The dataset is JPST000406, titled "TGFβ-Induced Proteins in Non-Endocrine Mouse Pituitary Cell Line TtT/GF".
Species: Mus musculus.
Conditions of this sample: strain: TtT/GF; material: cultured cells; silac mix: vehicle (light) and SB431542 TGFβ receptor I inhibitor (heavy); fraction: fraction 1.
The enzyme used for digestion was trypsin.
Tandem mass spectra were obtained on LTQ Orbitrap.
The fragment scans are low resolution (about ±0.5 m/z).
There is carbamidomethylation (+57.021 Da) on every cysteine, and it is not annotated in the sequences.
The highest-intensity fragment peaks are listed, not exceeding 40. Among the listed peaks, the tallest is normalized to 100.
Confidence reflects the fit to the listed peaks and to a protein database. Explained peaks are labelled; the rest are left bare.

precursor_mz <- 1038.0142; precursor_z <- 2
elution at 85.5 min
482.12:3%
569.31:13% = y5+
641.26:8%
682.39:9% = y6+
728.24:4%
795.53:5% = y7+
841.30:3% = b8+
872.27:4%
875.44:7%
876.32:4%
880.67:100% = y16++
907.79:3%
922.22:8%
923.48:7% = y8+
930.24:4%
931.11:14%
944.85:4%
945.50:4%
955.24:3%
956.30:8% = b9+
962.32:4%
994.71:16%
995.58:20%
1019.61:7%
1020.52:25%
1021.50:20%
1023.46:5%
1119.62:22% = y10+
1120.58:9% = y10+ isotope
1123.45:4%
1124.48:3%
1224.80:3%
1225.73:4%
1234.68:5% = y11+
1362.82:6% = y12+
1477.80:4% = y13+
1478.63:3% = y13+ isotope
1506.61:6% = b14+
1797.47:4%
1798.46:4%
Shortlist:
1. GEEPGQDQDPVQLLSGFPR(+6.02) - secure, 99%
PTMs: a heavy SILAC label on R19; Formula: C83[13C]6H137N25O32; Calculated mass: 2074.0063 Da; Precursor mass error: +3.6 ppm; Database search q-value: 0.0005; From protein: UBX domain-containing protein 1 (Ubxn1, Q922Y1); Species: Mus musculus; Order not fixed by the main ion series: G1-E3, P4-Q6, P10-V11, S15-R19